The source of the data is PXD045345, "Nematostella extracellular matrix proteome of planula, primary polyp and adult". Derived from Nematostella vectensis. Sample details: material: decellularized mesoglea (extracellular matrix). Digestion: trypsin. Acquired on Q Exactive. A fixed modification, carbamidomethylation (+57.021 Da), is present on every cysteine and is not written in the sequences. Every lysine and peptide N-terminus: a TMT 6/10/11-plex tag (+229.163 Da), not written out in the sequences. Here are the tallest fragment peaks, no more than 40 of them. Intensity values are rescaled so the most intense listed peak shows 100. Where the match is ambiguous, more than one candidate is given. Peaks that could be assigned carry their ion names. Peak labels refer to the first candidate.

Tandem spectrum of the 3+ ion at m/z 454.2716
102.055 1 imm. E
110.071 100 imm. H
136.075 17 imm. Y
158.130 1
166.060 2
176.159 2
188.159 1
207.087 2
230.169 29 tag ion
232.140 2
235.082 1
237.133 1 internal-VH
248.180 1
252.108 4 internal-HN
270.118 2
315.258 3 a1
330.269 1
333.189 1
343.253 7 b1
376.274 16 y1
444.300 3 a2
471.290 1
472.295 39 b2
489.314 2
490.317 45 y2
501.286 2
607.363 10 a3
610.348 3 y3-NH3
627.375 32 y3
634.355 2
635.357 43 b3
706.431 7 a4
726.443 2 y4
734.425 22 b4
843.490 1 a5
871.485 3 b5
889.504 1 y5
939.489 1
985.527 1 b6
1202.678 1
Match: IEYVHNK, firm, 99%
PTMs: only the fixed ones | Molecular formula: C57[13C]8H103N13[15N]2O16 | Error: +1.0 ppm | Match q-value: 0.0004 | Observed mass: 1359.793 Da | Stretches of unproven order: none